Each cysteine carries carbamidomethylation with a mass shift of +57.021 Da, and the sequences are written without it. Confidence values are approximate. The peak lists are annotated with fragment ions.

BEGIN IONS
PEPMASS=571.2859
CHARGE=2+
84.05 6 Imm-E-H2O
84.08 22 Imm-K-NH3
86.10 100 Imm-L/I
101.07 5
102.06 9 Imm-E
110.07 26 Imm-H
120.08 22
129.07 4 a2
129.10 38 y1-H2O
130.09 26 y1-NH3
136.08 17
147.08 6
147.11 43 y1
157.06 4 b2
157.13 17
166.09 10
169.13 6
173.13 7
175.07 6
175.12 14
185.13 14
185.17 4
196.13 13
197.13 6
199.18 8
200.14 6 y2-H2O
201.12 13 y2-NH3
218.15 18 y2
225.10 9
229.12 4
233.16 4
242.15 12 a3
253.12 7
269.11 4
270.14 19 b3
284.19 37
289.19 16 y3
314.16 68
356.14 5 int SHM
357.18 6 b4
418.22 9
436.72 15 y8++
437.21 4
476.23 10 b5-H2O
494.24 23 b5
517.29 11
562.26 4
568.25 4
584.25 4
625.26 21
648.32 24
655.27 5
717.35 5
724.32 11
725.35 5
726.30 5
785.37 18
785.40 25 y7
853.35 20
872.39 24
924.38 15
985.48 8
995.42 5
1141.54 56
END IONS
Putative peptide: (+27.99)-GALSHMVEAAK (90%)
Mods: formylation on the N-terminus | Molecular formula: C48H80N14O16S | Precursor error: -2.2 ppm | Backbone bonds with an ion: 7 of 10 | Source protein: 5-methyltetrahydropteroyltriglutamate--homocysteine S-methyltransferase (SMACR_05345, A0A8S8ZWH3)

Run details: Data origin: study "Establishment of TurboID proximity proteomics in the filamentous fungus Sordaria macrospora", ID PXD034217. Sample origin: Sordaria macrospora. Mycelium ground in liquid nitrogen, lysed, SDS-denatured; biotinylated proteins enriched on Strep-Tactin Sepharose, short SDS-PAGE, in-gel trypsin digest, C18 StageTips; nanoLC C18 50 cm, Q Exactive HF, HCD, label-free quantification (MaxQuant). Sample details: material: mycelium; medium: Sordaria Westergaard's medium with 50 nM biotin and 40 mg/L arginine; time: 4 days growth; treatment: biotin boost 10 µM, 30 min; extract: biotin affinity purification (Strep-Tactin). Proteolytic enzyme: trypsin. Analysis was carried out on Q Exactive HF. These are deconvoluted peaks, so an ion of higher charge, the precursor included, can appear at its 1+ m/z.